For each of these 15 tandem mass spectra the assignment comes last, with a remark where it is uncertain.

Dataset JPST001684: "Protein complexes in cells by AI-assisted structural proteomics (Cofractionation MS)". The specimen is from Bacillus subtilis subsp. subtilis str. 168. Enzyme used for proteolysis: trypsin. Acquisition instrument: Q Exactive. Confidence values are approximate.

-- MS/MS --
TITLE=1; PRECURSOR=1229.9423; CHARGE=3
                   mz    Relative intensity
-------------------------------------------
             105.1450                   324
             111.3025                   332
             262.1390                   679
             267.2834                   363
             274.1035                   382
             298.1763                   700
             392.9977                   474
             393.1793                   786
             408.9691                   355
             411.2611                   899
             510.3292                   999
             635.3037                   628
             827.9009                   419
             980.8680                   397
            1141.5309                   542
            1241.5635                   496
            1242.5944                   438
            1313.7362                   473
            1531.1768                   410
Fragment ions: 262.1390 -> y2 +DK, 393.1793 -> y3 +M, 635.3037 -> y5 +EL, 1241.5635 -> y10, 298.1763 -> b3 +SPL, 411.2611 -> b4 +L, 510.3292 -> b5 +V, 274.1035 -> int. GDT
Potential peptides:
* SPLLVGLGDTFNVVASDAMAM[Oxidation]LQVTNEYVELMDK selected as M+1: 0.30
* SPLLVGLGDTFNVVASDAM[Oxidation]AMLQVTNEYVELMDK selected as M+1: 0.25
* something else: 0.45
Too few site-determining ions to place the modification firmly.

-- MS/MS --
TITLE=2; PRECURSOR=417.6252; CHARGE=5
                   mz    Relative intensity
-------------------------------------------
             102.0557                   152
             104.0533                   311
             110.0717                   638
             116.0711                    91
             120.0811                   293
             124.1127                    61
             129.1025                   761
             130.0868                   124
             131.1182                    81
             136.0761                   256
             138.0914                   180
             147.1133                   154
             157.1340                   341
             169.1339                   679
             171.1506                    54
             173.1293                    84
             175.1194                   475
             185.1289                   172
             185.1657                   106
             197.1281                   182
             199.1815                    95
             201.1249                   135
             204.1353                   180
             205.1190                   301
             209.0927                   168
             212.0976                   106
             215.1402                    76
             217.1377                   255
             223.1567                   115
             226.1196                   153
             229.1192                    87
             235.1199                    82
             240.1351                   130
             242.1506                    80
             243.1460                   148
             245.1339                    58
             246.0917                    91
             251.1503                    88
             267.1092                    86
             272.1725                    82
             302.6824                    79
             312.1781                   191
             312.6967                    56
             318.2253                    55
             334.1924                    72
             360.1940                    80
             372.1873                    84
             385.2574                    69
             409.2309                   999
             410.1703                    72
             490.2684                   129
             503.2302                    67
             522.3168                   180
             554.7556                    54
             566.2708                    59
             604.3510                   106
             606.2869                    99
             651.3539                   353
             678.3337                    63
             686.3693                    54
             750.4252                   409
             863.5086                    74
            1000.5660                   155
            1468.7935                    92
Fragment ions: 175.1194 -> y1 +R, 312.1781 -> y2 +H, 409.2309 -> y3 +P, 205.1190 -> y3²⁺, 522.3168 -> y4 +L, 651.3539 -> y5 +E, 750.4252 -> y6 +V, 863.5086 -> y7 +I, 1000.5660 -> y8 +H, 334.1924 -> y8³⁺, 686.3693 -> y11²⁺ +VE[Methyl]E, 1468.7935 -> y12 +P, 490.2684 -> y12³⁺, 245.1339 -> b2 +LM, 217.1377 -> a2, 169.1339 -> int. PV-CO, 197.1281 -> int. PV, 201.1249 -> int. VE-CO, 223.1567 -> int. HI-CO, 229.1192 -> int. VE, 235.1199 -> int. PH, 243.1460 -> int. NK, 246.0917 -> int. MN, 251.1503 -> int. HI, 267.1092 -> int. EH, 372.1873 -> int. NKE, 410.1703 -> int. E[Methyl]EH, 503.2302 -> int. MNKE, 606.2869 -> int. PVE[Methyl]EH, 102.0557 -> immonium E, 104.0533 -> immonium M, 110.0717 -> immonium H
Potential peptides:
* LMNKEPVE[Methyl]EHIVELPHR: 0.45
* LMNKEPVEE[Methyl]HIVELPHR: 0.45
* something else: 0.10
Too few site-determining ions to place the modification firmly.
Protein match: Catabolite control protein A (ccpA, P25144)

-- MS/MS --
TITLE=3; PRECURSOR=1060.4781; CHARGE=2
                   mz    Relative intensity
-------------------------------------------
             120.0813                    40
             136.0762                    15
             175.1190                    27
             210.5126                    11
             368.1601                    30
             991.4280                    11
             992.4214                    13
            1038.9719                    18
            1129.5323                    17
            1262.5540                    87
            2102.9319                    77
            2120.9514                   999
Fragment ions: 175.1190 -> y1 +R, 991.4280 -> y9, 1262.5540 -> y11 +RD, 368.1601 -> b3 +YGF, 1129.5323 -> b9, 120.0813 -> immonium F, 136.0762 -> immonium Y
Potential peptides:
* YGFIYVDRDNEGNGTFN[Ammonia-loss]R: 0.10
* YGFIYVDRDN[Ammonia-loss]EGNGTFNR: 0.10
* YGFIYVDRDNEGN[Ammonia-loss]GTFNR: 0.10
* something else: 0.70
Too few site-determining ions to place the modification firmly.

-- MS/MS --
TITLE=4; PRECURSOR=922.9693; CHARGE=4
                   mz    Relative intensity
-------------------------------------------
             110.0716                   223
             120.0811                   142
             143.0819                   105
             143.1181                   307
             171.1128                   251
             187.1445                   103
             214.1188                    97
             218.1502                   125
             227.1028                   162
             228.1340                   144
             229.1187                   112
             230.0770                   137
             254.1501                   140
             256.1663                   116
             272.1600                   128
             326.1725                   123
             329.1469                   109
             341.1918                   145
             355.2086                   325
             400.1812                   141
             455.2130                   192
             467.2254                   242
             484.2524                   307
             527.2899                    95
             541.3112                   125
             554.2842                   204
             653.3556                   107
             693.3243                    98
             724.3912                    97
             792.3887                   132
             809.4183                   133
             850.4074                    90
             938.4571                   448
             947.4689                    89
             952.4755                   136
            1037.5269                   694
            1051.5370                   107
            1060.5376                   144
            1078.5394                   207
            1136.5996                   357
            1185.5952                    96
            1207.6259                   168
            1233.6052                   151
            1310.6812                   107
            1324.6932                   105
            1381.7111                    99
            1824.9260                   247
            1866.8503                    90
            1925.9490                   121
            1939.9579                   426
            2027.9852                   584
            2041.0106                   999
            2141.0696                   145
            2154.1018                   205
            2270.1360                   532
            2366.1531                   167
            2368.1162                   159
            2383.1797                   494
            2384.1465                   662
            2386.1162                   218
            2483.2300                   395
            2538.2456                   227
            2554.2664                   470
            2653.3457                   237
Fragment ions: -
Potential peptides: unassigned

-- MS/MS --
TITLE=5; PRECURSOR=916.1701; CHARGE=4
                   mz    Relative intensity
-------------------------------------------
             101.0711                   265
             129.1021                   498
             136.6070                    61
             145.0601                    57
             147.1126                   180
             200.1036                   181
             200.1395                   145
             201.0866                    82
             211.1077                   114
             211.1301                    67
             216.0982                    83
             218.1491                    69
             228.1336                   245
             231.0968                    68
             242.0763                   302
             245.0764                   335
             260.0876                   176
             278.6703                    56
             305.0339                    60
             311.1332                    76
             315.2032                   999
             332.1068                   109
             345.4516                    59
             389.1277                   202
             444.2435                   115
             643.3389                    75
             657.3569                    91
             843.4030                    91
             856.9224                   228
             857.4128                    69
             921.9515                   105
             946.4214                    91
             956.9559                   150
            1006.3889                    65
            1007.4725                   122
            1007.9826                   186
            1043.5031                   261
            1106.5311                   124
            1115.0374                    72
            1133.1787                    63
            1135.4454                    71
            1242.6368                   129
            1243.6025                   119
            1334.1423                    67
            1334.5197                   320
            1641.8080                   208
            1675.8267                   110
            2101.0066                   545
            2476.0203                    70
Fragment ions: 147.1126 -> y1 +K, 218.1491 -> y2 +A, 315.2032 -> y3 +P, 444.2435 -> y4 +E, 643.3389 -> y6 +AQ, 1043.5031 -> y9 +E[Methyl]EQ, 1242.6368 -> y11 +AK, 1641.8080 -> y15, 856.9224 -> y16²⁺ +A, 956.9559 -> y18²⁺ +AE, 1007.4725 -> y19²⁺ +T, 2101.0066 -> y20 +S, 1115.0374 -> y21²⁺ +Q, 145.0601 -> b2 +GS, 260.0876 -> b3 +D, 389.1277 -> b4 +E, 1006.3889 -> b10, 1135.4454 -> b11 +E, 1334.5197 -> b13 +AQ, 129.1021 -> y1-H2O, 200.1395 -> y2-H2O, 1106.5311 -> y21-NH3²⁺, 242.0763 -> b3-H2O, 200.1036 -> int. AQ, 201.0866 -> int. EA, 216.0982 -> int. QS, 228.1336 -> int. QV, 231.0968 -> int. TE, 245.0764 -> int. DE, 332.1068 -> int. SDE, 101.0711 -> immonium Q, 1007.9826 -> y19²⁺ M+1
Potential peptides:
* GSDESDDAKTEAQVQSTAEAGQDVAKE[Methyl]EQAQEPAK: 0.40
* GSDESDDAKTEAQVQSTAEAGQDVAKEE[Methyl]QAQEPAK: 0.40
* something else: 0.20
Too few site-determining ions to place the modification firmly.
Protein match: Dihydrolipoyllysine-residue acetyltransferase component of pyruvate dehydrogenase complex (pdhC, P21883)

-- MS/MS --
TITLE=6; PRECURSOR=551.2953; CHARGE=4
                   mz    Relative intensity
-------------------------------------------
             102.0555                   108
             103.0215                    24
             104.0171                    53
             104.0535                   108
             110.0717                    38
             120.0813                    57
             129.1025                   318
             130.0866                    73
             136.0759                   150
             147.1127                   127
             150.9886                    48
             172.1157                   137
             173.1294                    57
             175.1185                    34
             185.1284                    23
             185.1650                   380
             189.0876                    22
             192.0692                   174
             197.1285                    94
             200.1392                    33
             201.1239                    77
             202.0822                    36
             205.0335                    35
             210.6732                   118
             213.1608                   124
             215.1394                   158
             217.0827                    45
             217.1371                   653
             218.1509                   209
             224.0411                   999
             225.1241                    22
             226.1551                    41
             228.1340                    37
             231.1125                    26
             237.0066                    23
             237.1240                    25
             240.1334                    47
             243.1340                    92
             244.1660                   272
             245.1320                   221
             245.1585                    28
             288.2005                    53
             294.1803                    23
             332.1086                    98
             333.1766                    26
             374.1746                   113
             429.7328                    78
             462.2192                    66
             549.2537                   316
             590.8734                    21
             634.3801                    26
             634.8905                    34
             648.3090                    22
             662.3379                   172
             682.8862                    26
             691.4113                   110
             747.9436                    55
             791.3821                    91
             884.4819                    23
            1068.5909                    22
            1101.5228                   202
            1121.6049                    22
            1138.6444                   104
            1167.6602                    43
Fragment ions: -
Potential peptides: unknown

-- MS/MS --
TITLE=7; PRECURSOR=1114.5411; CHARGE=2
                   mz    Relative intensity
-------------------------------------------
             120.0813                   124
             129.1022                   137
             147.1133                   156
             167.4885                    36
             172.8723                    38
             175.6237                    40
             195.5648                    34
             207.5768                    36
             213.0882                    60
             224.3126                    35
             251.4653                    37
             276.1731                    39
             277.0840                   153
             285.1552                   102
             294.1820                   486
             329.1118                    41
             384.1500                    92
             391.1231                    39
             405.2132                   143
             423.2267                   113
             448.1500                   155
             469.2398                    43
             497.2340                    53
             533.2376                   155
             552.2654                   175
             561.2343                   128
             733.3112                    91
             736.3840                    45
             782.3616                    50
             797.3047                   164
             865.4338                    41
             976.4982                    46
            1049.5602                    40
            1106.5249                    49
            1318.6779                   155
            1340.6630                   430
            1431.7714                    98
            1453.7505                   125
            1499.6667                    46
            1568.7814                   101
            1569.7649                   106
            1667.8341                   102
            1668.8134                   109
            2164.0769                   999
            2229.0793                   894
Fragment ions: 147.1133 -> y1 +K, 294.1820 -> y2 +F, 423.2267 -> y3 +E, 552.2654 -> y4 +E, 736.3840 -> y6 +AL, 865.4338 -> y7 +E, 1049.5602 -> y9 +LA, 1318.6779 -> y12 +PAT, 1431.7714 -> y13 +L, 1568.7814 -> y14 +D[Cation:Na], 1667.8341 -> y15 +V, 976.4982 -> y18²⁺ +NGI, 277.0840 -> b2 +M[Oxidation]E, 391.1231 -> b3 +N, 448.1500 -> b4 +G, 561.2343 -> b5 +I, 797.3047 -> b7 +VD[Cation:Na], 129.1022 -> y1-H2O, 405.2132 -> y3-H2O, 213.0882 -> b2-CH4SO, 384.1500 -> b4-CH4SO, 497.2340 -> b5-CH4SO, 733.3112 -> b7-CH4SO, 533.2376 -> a5, 285.1552 -> int. NGI, 120.0813 -> immonium F
Potential peptides:
* M[Oxidation]ENGIVDLPATLAEALEEFK with a sodium ion in place of a proton (+21.982 Da); the site is not settled: 0.90
Protein match: Glutamine synthetase (glnA, P12425)

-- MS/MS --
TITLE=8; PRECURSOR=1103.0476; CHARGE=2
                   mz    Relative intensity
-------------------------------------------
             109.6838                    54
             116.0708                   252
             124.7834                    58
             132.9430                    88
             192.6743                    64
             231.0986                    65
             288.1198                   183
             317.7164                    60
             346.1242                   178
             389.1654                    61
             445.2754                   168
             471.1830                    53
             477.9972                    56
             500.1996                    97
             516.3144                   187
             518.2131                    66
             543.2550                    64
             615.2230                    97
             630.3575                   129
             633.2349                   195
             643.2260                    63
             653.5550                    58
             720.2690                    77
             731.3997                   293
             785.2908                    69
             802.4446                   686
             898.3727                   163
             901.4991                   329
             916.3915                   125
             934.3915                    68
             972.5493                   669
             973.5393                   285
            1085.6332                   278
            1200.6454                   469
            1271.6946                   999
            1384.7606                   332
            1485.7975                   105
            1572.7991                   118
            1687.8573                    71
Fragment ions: 445.2754 -> y4, 516.3144 -> y5 +A, 630.3575 -> y6 +N, 731.3997 -> y7 +T, 802.4446 -> y8 +A, 901.4991 -> y9 +V, 972.5493 -> y10 +A, 1085.6332 -> y11 +I, 1200.6454 -> y12 +D, 1271.6946 -> y13 +A, 1384.7606 -> y14 +I, 1485.7975 -> y15 +T, 1687.8573 -> y17 +DS, 288.1198 -> b3 +SGE[Methyl], 389.1654 -> b4 +T, 518.2131 -> b5 +E, 633.2349 -> b6 +D, 720.2690 -> b7 +S, 934.3915 -> b9 +TI, 500.1996 -> b5-H2O, 615.2230 -> b6-H2O, 916.3915 -> b9-H2O, 231.0986 -> int. TE, 346.1242 -> int. TED
Potential peptides:
* SGE[Methyl]TEDSTIADIAVATNAGQIK: 0.85
* something else: 0.15
Intensity explained: 80%
Protein match: Enolase (eno, P37869)

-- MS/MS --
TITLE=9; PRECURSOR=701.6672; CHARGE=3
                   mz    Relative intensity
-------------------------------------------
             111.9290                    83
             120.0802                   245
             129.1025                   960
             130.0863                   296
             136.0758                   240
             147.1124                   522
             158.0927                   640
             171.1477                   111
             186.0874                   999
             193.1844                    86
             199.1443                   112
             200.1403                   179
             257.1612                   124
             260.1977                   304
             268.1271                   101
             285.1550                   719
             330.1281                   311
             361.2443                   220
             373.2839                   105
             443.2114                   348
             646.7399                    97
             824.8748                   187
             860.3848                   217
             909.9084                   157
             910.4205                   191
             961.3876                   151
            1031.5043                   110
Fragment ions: 147.1124 -> y1 +K, 260.1977 -> y2 +I, 361.2443 -> y3 +T, 824.8748 -> y13²⁺, 860.3848 -> y14²⁺ +A, 909.9084 -> y15²⁺ +V, 186.0874 -> b2 +NA, 285.1550 -> b3 +V, 129.1025 -> y1-H2O, 130.0863 -> y1-NH3, 268.1271 -> b3-NH3, 158.0927 -> a2, 257.1612 -> a3, 171.1477 -> int. VV-CO, 199.1443 -> int. VV, 200.1403 -> int. AK, 120.0802 -> immonium F
Potential peptides:
* NAVVAKFE[Methyl]DEEHDEDTIK: 0.05
* NAVVAKFEDE[Methyl]EHDEDTIK: 0.05
* NAVVAKFEDEE[Methyl]HDEDTIK: 0.05
* NAVVAKFEDEEHDE[Methyl]DTIK: 0.05
* something else: 0.80
Too few site-determining ions to place the modification firmly.

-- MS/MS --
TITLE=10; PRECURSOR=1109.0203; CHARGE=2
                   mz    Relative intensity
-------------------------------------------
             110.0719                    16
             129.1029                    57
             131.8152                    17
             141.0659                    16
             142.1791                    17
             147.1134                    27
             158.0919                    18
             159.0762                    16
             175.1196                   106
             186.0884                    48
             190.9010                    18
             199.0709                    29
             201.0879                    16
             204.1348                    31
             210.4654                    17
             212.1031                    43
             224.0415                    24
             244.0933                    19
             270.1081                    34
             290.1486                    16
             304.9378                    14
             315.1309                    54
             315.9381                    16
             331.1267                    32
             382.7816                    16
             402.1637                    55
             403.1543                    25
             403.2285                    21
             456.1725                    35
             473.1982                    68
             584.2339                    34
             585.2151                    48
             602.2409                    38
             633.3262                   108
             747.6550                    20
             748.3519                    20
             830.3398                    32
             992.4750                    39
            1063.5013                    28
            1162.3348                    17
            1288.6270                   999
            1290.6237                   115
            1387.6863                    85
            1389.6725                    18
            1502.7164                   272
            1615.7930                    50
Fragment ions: -
Potential peptides: no reliable match

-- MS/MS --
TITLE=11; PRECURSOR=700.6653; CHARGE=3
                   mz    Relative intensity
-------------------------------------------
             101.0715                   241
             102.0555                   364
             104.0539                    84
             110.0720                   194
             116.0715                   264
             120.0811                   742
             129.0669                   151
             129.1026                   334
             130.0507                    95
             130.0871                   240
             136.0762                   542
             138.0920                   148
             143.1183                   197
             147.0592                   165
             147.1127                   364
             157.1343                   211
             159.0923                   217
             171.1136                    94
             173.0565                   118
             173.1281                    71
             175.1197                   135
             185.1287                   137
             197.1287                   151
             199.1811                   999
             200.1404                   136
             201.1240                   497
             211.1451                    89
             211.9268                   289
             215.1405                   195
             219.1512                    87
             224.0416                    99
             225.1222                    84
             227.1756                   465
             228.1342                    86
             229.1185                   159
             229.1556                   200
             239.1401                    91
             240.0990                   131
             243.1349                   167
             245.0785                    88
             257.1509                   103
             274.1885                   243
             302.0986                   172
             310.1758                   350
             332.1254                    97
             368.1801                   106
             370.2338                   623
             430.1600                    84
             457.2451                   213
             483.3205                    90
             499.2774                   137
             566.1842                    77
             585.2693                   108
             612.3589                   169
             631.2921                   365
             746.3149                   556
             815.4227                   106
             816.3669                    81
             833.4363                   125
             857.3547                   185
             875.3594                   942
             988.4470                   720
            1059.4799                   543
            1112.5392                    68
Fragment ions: 147.1127 -> y1 +K, 310.1758 -> y2 +Y, 457.2451 -> y3 +F, 631.2921 -> y4 +C[+71.0371], 746.3149 -> y5 +D, 875.3594 -> y6 +E, 988.4470 -> y7 +L, 1059.4799 -> y8 +A, 227.1756 -> b2 +LI, 370.2338 -> b3 +E[+14.0157], 483.3205 -> b4 +L, 612.3589 -> b5 +E, 1112.5392 -> b10, 129.1026 -> y1-H2O, 130.0871 -> y1-NH3, 857.3547 -> y6-H2O, 585.2693 -> y9-H2O²⁺, 199.1811 -> a2, 157.1343 -> int. AL-CO, 173.0565 -> int. GD, 185.1287 -> int. AL, 215.1405 -> int. LE-CO, 225.1222 -> int. LE-H2O, 229.1556 -> int. IE[+14.0157]-CO, 239.1401 -> int. IE[+14.0157]-H2O, 243.1349 -> int. LE, 245.0785 -> int. DE, 257.1509 -> int. IE[+14.0157], 302.0986 -> int. EGD, 430.1600 -> int. GDEQ, 499.2774 -> int. IE[+14.0157]LE, 101.0715 -> immonium Q, 102.0555 -> immonium E, 120.0811 -> immonium F, 136.0762 -> immonium Y
Potential peptides:
* LIE[+14.0157]LEGDEQALEDC[+71.0371]FYK: 0.40
* something else: 0.60

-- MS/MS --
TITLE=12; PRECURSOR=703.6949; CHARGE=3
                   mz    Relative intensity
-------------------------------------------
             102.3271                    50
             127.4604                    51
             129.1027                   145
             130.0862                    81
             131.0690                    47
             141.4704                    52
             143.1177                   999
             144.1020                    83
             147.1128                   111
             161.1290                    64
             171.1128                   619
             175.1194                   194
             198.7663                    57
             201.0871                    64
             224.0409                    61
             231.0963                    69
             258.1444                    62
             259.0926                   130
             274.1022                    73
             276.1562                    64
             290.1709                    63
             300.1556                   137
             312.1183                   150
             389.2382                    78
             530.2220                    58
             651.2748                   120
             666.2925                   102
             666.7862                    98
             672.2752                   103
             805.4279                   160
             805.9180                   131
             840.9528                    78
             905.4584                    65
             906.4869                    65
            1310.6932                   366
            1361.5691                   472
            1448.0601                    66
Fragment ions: -
Potential peptides: not identified

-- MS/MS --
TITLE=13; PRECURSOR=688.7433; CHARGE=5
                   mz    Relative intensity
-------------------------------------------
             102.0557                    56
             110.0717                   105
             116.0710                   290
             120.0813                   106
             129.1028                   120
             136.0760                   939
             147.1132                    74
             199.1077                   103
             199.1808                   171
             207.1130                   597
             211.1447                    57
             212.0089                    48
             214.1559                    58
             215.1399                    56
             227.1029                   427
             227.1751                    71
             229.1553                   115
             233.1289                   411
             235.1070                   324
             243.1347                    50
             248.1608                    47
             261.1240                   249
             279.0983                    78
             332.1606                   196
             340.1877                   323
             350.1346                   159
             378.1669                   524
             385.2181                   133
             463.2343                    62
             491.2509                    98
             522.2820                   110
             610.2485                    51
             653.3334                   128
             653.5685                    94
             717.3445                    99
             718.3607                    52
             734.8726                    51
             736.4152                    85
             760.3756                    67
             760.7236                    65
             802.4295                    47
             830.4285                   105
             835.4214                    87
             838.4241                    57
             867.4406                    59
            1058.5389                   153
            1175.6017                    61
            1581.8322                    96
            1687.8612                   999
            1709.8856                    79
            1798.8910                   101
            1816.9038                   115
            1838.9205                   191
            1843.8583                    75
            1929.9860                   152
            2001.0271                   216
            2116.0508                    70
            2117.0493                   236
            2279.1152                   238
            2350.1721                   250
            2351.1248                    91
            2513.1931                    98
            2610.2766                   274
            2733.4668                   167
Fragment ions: 147.1132 -> y1 +K, 248.1608 -> y2 +T, 385.2181 -> y3 +H, 522.2820 -> y4 +H, 736.4152 -> y6 +TI, 867.4406 -> y7 +M, 1687.8612 -> y14, 1816.9038 -> y15 +E, 1929.9860 -> y16 +L, 2001.0271 -> y17 +A, 2116.0508 -> y18 +D, 1058.5389 -> y18²⁺, 2279.1152 -> y19 +Y, 760.3756 -> y19³⁺, 2350.1721 -> y20 +A, 2513.1931 -> y21 +Y, 838.4241 -> y21³⁺, 2610.2766 -> y22 +P, 235.1070 -> b2 +AY, 378.1669 -> b3 +E[Methyl], 491.2509 -> b4 +L, 717.3445 -> b6 +PE, 830.4285 -> b7 +L, 129.1028 -> y1-H2O, 116.0710 -> y2-NH3²⁺, 718.3607 -> y12-H2O²⁺, 835.4214 -> y14-H2O²⁺, 1798.8910 -> y15-H2O, 207.1130 -> a2, 199.1077 -> int. PE-CO, 211.1447 -> int. LP, 215.1399 -> int. TI, 227.1029 -> int. PE, 233.1289 -> int. PY-CO, 243.1347 -> int. EL, 261.1240 -> int. PY, 279.0983 -> int. YD, 332.1606 -> int. PYA, 340.1877 -> int. LPE, 350.1346 -> int. AYD, 463.2343 -> int. PHID, 610.2485 -> int. PYAYD, 102.0557 -> immonium E, 110.0717 -> immonium H, 136.0760 -> immonium Y
Potential peptides:
* AYE[Methyl]LPELPYAYDALEPHIDKETMTIHHTK: 0.90
Intensity explained: 82%
Protein match: Superoxide dismutase [Mn] (sodA, P54375)

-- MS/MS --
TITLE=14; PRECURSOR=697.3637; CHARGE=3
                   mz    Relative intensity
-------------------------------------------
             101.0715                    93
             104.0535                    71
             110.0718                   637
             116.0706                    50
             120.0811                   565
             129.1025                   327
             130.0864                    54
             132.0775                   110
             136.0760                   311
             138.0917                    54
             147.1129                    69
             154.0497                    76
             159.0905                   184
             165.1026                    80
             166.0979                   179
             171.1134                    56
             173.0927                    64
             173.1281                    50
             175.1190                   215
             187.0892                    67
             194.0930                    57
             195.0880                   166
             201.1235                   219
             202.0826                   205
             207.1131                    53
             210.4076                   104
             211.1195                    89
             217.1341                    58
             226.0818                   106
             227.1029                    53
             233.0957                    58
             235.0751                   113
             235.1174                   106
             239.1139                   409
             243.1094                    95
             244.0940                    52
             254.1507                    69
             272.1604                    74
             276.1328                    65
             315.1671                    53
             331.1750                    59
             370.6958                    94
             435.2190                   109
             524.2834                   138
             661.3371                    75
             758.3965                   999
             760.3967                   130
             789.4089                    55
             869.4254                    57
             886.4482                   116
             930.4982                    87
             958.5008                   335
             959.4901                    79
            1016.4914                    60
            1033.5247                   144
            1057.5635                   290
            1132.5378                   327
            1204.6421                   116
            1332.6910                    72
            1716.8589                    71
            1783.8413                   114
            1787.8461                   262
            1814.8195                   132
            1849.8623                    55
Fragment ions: -
Potential peptides: none found

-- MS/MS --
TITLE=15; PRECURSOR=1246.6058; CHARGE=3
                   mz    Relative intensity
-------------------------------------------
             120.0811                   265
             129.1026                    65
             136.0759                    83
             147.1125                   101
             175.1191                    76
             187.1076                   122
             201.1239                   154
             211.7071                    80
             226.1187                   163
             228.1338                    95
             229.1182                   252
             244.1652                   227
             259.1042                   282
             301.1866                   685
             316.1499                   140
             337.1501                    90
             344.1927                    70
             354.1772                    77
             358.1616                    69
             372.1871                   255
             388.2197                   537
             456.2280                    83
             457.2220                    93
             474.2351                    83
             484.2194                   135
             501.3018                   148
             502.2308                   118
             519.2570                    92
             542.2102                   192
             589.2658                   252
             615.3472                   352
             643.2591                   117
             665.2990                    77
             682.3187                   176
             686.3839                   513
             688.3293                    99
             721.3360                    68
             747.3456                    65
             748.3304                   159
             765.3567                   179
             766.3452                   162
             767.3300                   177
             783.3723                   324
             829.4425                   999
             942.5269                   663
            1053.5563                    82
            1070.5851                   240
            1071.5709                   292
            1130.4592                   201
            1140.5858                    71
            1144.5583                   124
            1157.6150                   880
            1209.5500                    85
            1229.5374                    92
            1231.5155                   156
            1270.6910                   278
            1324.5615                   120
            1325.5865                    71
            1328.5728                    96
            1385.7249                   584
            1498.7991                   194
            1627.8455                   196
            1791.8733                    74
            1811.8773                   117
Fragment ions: -
Potential peptides: none found